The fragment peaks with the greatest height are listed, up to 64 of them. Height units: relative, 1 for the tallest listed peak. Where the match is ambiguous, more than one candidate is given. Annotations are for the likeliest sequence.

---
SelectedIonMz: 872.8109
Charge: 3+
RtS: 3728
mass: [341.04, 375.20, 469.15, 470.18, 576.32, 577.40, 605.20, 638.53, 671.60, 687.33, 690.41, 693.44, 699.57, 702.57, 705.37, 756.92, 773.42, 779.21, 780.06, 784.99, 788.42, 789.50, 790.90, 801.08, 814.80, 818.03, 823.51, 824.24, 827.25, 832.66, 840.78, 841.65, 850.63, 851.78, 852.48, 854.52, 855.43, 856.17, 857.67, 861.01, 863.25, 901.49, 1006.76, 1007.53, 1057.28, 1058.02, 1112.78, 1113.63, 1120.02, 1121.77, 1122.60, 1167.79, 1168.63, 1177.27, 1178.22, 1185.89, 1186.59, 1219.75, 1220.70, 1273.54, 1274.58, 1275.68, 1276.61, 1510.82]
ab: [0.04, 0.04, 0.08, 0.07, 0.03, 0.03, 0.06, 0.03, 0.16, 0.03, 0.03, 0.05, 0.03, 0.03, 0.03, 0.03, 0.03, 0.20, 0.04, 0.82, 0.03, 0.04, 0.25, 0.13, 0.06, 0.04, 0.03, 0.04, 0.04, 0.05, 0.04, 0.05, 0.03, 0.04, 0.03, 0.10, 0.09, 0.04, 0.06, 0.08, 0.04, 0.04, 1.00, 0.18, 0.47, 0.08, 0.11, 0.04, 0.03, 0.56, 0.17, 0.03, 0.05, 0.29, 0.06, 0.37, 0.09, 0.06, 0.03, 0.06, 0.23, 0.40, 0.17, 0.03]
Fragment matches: 801.08: y15^2+; 1006.76: y19^2+; 1057.28: y20^2+; 1121.77: y21^2+; 1185.89: y22^2+; 790.90: y22^3+; 375.20: b3; 605.20: b5; 1275.68: b12; 638.53: b12^2+; 1186.59: b22^2+; 1112.78: y21-H2O^2+; 784.99: y22-H2O^3+; 671.60: y12^2+ or y19^3+; 1177.27: b22-H2O^2+ or y22-NH3^2+; 1276.61: b12 iso1
Potential peptides:
#1 FVQETPNSITASLDKQNLILTGVK (confidence 90%)
PTMs: none
Molecular formula: C116H194N30O38
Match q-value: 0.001

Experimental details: Digestion of the proteins employed trypsin. Spectra were acquired by CID fragmentation; the instrument was LTQ Orbitrap Velos. Fragment tolerance: 0.5 m/z.